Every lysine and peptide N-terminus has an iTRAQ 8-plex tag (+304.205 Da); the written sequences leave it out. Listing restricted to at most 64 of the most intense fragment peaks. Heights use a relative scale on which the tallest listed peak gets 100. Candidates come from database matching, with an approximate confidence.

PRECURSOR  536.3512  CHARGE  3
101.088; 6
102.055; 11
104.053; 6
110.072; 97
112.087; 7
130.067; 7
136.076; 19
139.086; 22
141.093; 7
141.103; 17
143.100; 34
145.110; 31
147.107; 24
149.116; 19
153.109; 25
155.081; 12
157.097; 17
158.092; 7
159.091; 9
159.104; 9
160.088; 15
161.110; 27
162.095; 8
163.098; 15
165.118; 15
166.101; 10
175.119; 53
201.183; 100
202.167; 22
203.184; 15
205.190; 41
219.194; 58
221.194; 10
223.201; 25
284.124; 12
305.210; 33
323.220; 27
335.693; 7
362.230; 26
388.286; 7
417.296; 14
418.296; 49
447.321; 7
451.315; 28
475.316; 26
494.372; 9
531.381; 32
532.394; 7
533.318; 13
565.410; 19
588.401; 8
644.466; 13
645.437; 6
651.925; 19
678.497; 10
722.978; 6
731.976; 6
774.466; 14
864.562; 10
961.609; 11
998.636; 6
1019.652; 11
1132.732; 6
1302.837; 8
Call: GIIGEIIKR (highly likely, 90%)
PTMs: only the fixed ones | Precursor error: -4.6 ppm | Explained intensity: 18% | Bond coverage: 5 of 8 | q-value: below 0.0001 | Precursor neutral mass: 1606.032 Da
Fragment assignments: immonium E = 102.055, immonium R-NH3 = 112.087, y1-NH3 = 158.092, y1 = 175.119, intact tag = 305.210, b1 = 362.230, y4²⁺ = 417.296, a2 = 447.321, b2 = 475.316, b3 = 588.401, b5 = 774.466, y6 = 1019.652, y7 = 1132.732

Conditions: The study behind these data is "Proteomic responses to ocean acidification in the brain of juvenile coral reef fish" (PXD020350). This sample is of Acanthochromis polyacanthus origin. Proteolysis was carried out with trypsin. The spectra were recorded on Q Exactive HF.